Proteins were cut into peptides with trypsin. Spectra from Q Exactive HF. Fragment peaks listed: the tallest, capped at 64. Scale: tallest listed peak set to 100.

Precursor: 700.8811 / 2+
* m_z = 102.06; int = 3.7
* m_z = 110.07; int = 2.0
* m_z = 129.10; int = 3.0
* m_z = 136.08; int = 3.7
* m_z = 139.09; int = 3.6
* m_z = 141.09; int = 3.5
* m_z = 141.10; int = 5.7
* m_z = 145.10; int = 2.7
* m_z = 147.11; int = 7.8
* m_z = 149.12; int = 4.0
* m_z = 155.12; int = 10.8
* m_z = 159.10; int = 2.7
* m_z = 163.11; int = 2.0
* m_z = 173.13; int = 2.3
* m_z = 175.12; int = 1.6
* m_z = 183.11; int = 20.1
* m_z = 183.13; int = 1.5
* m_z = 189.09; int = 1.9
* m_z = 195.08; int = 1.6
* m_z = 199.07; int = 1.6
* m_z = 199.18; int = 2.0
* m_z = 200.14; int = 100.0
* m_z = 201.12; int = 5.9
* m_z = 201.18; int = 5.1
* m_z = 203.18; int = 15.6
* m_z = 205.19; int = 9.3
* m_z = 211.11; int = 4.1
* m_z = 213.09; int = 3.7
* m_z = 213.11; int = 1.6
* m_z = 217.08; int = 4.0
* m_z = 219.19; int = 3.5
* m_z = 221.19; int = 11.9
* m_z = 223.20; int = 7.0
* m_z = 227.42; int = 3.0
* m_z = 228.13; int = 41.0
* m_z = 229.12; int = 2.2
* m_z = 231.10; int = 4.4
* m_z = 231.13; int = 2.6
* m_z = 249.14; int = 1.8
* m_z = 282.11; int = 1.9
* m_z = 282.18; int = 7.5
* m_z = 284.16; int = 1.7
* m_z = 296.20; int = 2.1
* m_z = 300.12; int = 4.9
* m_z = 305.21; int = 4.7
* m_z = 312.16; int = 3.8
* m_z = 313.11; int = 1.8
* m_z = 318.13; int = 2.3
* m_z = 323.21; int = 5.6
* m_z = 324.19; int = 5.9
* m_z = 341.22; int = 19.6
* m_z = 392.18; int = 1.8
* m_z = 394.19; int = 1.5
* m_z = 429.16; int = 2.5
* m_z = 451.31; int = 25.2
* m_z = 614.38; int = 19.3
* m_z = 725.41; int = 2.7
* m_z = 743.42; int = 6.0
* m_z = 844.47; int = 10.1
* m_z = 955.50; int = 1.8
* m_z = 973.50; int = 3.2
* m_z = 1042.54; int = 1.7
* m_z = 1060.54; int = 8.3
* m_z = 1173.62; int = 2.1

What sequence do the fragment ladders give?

A precursor at m/z 700.8811 with charge 2+ means a neutral mass of 1399.748 Da.

y ions, from the C-terminus, starting at water plus a proton (19.018):
y1 451.31: +432.29 = K(+304.21)
y2 614.38: +163.07 = Y
y3 743.42: +129.04 = E
y4 844.47: +101.05 = T
y5 973.50: +129.03 = E
y6 1060.54: +87.04 = S
y7 1173.62: +113.08 = L/I
From the last y ion to the intact peptide (MH+): 227.13 = a gap that may be A + R, or L/I + N, or Q + V (this step gives no order)

b series, read from the N-terminus, starting from a proton (1.007):
b2 228.13: +227.12 = a gap that may be A + R, or L/I + N, or Q + V (this step gives no order)
b3 341.22: +113.09 = L/I

What the steps support is (227.12 Da)LSETEYK[iTRAQ8plex]; they leave the rest open. L stands for leucine or isoleucine, which have the same mass.

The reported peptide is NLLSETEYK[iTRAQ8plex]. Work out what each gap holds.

The gap of 227.12 is NL, calculated 227.127.
Calculated mass 1399.750 Da; observed 1399.748 Da.

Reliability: near certain
Marked peaks:
451.31	y1
614.38	y2
743.42	y3
844.47	y4
973.50	y5
1060.54	y6
1173.62	y7
228.13	b2
341.22	b3
725.41	y3-H2O
955.50	y5-H2O
1042.54	y6-H2O
211.11	b2-NH3
323.21	b3-H2O
324.19	b3-NH3
200.14	a2
173.13	internal LS-CO
183.11	internal LS-H2O
199.07	internal SE-H2O
201.12	internal LS
213.09	internal ET-H2O
217.08	internal SE
231.10	internal ET
300.12	internal SET-H2O
318.13	internal SET
102.06	imm E
136.08	imm Y